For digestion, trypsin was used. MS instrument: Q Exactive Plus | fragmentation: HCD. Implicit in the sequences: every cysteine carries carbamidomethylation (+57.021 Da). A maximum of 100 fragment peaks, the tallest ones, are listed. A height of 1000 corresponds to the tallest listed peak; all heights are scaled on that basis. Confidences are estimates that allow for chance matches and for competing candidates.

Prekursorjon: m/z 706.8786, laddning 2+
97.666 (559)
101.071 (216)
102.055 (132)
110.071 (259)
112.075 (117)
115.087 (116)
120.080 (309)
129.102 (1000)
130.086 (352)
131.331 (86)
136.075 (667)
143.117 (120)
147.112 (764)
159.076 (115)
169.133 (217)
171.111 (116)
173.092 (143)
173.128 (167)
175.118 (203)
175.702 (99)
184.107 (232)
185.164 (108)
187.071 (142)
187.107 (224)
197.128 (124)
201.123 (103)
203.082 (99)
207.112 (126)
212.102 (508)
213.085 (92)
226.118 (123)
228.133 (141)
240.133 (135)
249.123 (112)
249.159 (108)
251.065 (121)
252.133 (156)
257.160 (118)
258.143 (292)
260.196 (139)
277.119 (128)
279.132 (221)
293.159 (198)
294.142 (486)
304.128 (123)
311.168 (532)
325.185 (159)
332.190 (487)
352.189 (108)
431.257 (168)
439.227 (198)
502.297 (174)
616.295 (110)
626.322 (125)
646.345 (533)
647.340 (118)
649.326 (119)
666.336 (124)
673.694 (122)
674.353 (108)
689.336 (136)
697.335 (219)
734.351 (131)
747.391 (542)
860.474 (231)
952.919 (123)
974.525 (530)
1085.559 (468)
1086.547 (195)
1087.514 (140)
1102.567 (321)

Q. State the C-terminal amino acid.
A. K = lysine.

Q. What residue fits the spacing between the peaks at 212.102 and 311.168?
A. Spacing 99.066 -> valine (V), residue mass 99.068.

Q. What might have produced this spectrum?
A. NPVQNLTGSAVGQK - 0.99

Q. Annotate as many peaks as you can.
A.
101.071 Imm-Q
129.102 y1-H2O
130.086 y1-NH3
143.117 int(AV-CO)
147.112 y1
159.076 int(TG)
169.133 int(PV-CO)
171.111 int(AV)
184.107 a2
197.128 int(PV)
212.102 b2
228.133 int(VQ)
257.160 y2-H2O
258.143 y2-NH3
293.159 b3-H2O
294.142 b3-NH3
311.168 b3
325.185 int(PVQ)
332.190 y3
431.257 y4
439.227 b4
502.297 y5
646.345 y7
649.326 b6-NH3
747.391 y8
860.474 y9
974.525 y10
1085.559 y11-NH3
1102.567 y11

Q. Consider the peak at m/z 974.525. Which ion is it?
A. m/z 974.525, ion y10, the last 10 residues (NLTGSAVGQK), charge 1+.